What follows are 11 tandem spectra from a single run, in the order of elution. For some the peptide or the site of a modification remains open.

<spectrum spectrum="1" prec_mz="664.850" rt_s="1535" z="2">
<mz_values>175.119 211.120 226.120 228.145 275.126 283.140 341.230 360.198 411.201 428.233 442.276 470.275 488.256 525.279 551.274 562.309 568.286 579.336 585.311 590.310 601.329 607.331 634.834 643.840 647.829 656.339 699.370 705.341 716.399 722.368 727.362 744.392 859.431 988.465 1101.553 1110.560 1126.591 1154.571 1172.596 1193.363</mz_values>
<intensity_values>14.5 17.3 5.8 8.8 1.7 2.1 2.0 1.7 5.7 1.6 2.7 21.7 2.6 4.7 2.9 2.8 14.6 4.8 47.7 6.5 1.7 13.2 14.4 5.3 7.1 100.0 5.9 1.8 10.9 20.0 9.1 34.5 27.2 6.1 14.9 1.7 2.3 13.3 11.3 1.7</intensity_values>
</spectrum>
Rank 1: no peptide assigned

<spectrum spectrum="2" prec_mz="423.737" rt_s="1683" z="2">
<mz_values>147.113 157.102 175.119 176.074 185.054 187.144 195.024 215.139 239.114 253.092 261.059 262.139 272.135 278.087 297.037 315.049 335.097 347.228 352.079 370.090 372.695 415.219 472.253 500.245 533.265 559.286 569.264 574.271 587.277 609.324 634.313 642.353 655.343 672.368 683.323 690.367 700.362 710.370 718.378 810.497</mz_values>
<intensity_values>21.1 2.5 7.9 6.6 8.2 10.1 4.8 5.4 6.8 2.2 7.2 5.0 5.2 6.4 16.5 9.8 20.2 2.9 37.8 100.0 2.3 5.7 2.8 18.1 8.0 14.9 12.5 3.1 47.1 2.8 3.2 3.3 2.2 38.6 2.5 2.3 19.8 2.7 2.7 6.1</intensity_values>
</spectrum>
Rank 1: RDVESLK (0.65); none of these (0.35)
Peak labels:
147.113	y1
347.228	y3
690.367	y6
272.135	b2
500.245	b4
587.277	b5
700.362	b6
569.264	b5-H2O
472.253	a4
559.286	a5
672.368	a6

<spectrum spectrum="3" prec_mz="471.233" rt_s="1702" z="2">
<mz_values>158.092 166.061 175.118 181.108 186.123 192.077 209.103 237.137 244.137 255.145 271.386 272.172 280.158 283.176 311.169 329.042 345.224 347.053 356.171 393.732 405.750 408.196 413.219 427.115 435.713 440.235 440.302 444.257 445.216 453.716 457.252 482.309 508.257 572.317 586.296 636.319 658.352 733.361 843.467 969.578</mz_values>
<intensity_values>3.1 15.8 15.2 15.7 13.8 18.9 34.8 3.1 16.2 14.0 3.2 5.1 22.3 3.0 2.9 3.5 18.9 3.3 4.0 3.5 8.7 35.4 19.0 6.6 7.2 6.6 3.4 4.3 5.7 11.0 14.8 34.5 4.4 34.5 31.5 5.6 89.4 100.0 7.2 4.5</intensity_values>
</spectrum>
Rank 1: AHFEANPR (0.99)
Peak labels:
175.118	y1
272.172	y2
457.252	y4
586.296	y5
733.361	y6
435.713	y7 2+
209.103	b2
356.171	b3
158.092	y1-NH3
255.145	y2-NH3
181.108	a2

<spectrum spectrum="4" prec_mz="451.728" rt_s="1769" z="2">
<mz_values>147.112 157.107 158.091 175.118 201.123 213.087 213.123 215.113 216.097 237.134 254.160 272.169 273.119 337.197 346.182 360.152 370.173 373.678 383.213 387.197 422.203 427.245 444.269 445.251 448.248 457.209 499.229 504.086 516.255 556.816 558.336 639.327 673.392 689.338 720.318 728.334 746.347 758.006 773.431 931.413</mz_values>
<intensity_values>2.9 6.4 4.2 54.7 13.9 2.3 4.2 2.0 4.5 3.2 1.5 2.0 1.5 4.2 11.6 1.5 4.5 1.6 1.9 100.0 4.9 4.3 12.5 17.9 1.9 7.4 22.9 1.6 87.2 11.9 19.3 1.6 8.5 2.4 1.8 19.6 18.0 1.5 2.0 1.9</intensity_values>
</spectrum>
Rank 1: RPFDPDR (0.95)
Peak labels:
175.118	y1
387.197	y3
746.347	y6
373.678	y6 2+
254.160	b2
516.255	b4
728.334	b6
157.107	y1-H2O
158.091	y1-NH3
273.119	y2-NH3
370.173	y3-NH3
237.134	b2-NH3
499.229	b4-NH3
213.087	internal-DP
360.152	internal-PFD
457.209	internal-PFDP

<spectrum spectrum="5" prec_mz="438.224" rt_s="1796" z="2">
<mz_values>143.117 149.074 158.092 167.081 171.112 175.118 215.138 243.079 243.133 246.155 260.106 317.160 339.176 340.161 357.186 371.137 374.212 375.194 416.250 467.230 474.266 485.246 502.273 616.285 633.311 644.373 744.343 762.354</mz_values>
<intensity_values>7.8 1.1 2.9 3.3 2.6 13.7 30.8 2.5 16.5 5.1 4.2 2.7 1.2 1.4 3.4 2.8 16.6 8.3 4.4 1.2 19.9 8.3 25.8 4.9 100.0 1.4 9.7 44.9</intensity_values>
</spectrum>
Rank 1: LEMQQAR (0.99)
Peak labels:
175.118	y1
246.155	y2
374.212	y3
502.273	y4
633.311	y5
317.160	y5 2+
762.354	y6
243.133	b2
158.092	y1-NH3
357.186	y3-NH3
485.246	y4-NH3
616.285	y5-NH3
744.343	y6-H2O
215.138	a2
260.106	internal-MQ

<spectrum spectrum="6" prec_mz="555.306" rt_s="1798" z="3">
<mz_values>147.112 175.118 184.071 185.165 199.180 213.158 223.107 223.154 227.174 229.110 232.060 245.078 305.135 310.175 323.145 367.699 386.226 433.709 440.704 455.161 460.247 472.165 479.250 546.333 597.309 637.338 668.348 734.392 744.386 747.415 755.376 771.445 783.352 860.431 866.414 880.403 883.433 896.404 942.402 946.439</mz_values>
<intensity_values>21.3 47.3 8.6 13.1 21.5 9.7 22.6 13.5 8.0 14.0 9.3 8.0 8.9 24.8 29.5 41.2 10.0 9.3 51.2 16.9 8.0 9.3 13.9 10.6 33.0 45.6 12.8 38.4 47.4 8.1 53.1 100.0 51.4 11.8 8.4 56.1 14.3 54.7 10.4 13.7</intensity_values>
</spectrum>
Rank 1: none found

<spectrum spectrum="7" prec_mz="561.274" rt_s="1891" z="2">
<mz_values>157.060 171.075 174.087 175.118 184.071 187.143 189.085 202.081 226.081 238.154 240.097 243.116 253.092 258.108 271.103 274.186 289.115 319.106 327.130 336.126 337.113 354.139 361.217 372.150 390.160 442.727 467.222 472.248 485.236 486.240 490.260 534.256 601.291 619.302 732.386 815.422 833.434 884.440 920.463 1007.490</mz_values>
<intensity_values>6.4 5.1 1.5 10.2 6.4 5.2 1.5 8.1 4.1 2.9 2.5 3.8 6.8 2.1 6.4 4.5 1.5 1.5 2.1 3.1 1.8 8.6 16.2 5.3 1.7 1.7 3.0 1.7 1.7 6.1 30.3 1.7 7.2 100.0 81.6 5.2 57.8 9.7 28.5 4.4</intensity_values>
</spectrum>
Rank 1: GGSSTIEESVR (0.99)
Peak labels:
175.118	y1
274.186	y2
361.217	y3
490.260	y4
619.302	y5
732.386	y6
833.434	y7
920.463	y8
1007.490	y9
202.081	b3
289.115	b4
390.160	b5
472.248	y4-H2O
601.291	y5-H2O
815.422	y7-H2O
184.071	b3-H2O
271.103	b4-H2O
372.150	b5-H2O
485.236	b6-H2O
174.087	a3
171.075	internal-ST-H2O
189.085	internal-ST

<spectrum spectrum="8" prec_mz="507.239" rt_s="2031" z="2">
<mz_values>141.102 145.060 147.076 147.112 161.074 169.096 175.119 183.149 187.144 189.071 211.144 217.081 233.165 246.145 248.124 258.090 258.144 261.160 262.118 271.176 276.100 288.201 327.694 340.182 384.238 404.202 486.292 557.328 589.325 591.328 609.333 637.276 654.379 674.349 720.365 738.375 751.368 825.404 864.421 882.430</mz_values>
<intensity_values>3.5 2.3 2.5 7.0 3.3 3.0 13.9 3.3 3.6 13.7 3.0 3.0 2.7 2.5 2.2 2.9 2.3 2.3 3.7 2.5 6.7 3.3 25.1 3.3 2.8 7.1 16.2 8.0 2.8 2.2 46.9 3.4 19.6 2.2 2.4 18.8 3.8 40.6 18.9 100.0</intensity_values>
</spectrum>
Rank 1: MGSETGYLR (0.99)
Peak labels:
175.119	y1
288.201	y2
609.333	y5
738.375	y6
825.404	y7
882.430	y8
189.071	b2
276.100	b3
271.176	y2-NH3
591.328	y5-H2O
720.365	y6-H2O
404.202	y7-H2O 2+
864.421	y8-H2O
258.090	b3-H2O
161.074	a2
145.060	internal-GS
217.081	internal-SE

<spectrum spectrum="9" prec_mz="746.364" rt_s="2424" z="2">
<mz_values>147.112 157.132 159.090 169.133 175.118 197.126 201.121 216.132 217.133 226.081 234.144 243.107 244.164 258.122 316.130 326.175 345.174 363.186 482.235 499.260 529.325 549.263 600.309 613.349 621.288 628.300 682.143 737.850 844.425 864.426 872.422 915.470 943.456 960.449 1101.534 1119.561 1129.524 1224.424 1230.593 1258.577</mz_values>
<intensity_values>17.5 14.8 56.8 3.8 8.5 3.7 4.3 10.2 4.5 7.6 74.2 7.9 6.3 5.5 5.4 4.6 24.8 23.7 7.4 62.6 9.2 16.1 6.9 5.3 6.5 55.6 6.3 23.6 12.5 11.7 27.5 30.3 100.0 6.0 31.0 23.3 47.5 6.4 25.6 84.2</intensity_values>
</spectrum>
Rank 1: RGGIDEPFAWESK (0.99)
Peak labels:
147.112	y1
234.144	y2
363.186	y3
549.263	y4
864.426	y7
499.260	b5
628.300	b6
872.422	b8
943.456	b9
1129.524	b10
1258.577	b11
216.132	y2-H2O
345.174	y3-H2O
482.235	b5-NH3
600.309	a6
844.425	a8
1101.534	a10
737.850	p-NH3 2+
258.122	internal-AW
316.130	internal-WE
159.090	imm W

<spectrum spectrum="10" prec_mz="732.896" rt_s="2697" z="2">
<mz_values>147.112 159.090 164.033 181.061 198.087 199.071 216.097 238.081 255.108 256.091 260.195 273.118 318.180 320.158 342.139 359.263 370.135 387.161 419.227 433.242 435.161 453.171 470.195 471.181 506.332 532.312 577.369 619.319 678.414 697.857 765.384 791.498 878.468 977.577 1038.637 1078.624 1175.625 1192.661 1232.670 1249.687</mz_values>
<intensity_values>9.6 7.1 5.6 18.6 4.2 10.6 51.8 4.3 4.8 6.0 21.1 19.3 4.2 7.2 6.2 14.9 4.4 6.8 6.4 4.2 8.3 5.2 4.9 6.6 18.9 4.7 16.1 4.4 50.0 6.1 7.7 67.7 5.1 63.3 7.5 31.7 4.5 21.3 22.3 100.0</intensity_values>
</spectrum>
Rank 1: unknown

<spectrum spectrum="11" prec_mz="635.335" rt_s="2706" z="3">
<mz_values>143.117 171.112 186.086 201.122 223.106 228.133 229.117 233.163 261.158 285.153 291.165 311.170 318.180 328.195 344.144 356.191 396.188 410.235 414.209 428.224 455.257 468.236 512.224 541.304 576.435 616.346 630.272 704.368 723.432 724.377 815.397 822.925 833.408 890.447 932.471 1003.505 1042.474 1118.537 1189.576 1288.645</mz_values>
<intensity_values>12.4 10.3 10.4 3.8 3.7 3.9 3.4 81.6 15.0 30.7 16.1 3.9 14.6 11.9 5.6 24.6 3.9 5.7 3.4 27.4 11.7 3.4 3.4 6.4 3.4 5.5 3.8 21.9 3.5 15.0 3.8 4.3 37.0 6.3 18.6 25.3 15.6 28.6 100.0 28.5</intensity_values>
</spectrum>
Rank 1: FIGLNAVADAVEYLHSGK (0.99)
Peak labels:
291.165	y3
428.224	y4
541.304	y5
704.368	y6
833.408	y7
932.471	y8
1003.505	y9
1118.537	y10
1189.576	y11
1288.645	y12
261.158	b2
318.180	b3
616.346	b6
815.397	y7-H2O
233.163	a2
143.117	internal-IG-CO
171.112	internal-IG
186.086	internal-NA
201.122	internal-VE-CO
228.133	internal-LN
229.117	internal-VE
285.153	internal-GLN
356.191	internal-GLNA
414.209	internal-YLH

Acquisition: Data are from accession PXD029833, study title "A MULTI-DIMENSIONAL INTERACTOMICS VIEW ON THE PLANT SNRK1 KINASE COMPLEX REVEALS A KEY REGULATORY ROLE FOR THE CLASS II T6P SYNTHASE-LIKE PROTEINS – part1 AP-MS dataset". The material is from Arabidopsis thaliana. Proteolysis: trypsin.